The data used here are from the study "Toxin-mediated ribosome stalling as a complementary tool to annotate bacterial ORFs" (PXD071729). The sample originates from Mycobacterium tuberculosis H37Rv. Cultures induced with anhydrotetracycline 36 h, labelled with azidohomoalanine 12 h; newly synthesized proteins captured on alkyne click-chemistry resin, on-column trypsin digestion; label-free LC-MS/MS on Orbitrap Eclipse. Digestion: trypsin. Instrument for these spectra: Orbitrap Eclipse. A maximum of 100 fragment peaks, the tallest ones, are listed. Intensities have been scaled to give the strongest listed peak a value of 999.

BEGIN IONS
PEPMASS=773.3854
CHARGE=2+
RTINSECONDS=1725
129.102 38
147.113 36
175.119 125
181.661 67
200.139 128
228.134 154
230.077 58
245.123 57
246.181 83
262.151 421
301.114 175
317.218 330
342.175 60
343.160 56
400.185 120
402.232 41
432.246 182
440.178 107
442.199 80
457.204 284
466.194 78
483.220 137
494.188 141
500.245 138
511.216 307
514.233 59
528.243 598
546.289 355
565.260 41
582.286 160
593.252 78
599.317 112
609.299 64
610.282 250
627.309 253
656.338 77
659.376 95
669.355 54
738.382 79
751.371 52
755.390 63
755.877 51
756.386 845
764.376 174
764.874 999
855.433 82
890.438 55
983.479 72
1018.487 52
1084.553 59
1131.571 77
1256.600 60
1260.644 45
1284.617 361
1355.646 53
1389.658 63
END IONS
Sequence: REELQAQQTAESR
Est. probability: 0.99
Other possibilities: none in contention
Mods: none; Elemental formula: C61H104N22O25; Calculated monoisotopic mass: 1544.7543 Da; Precursor mass error: +1.3 ppm; Backbone bonds with an ion: 9 of 12; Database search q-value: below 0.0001
Peaks accounted for: y1 (175.119), y2-NH3 (245.123), y2 (262.151), b5 (656.338), p-H2O++ (764.376), p-NH3++ (764.874), b7 (855.433), y8 (890.438), b8 (983.479), y9 (1018.487), b9 (1084.553), y10 (1131.571), b11 (1284.617), y12 (1389.658)